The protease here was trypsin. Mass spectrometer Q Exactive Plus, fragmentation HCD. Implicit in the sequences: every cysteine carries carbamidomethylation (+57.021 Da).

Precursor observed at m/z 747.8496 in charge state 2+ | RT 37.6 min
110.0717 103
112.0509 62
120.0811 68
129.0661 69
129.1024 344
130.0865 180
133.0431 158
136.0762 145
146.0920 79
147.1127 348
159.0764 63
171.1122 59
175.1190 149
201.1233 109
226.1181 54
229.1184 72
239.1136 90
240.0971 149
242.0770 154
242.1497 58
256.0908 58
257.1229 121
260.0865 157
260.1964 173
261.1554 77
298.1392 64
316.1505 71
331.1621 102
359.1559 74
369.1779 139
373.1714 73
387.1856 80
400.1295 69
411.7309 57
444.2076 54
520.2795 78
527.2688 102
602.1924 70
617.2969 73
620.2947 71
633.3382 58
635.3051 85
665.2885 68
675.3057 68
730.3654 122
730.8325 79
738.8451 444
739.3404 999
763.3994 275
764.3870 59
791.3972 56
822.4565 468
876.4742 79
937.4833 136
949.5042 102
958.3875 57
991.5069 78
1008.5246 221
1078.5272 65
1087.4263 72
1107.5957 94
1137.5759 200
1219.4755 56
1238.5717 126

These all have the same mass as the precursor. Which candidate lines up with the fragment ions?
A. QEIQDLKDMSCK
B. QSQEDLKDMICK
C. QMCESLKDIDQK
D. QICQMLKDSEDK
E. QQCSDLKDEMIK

Candidate E: QQCSDLKDEMIK. How many b and y ions match? 1 for A, 1 for B, 1 for C, 2 for D and 10 for E.

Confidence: confident
Peak assignments:
| m/z | ion |
|---|---|
| 129.10 | y1-H2O |
| 130.09 | y1-NH3 |
| 133.04 | imm C(cam) |
| 147.11 | y1 |
| 201.12 | internal DL-CO |
| 229.12 | internal DL |
| 239.11 | b2-H2O |
| 240.10 | b2-NH3 |
| 257.12 | b2 |
| 260.20 | y2 |
| 298.14 | internal SDL-H2O |
| 316.15 | internal SDL |
| 373.17 | internal KDE |
| 400.13 | b3-NH3 |
| 520.28 | y4 |
| 602.19 | b5-NH3 |
| 617.30 | y5-H2O |
| 635.31 | y5 |
| 675.31 | y11-NH3 2+ |
| 738.85 | p-H2O 2+ |
| 739.34 | p-NH3 2+ |
| 763.40 | y6 |
| 876.47 | y7 |
| 958.39 | b8-NH3 |
| 991.51 | y8 |
| 1078.53 | y9 |
| 1087.43 | b9-NH3 |
| 1238.57 | y10 |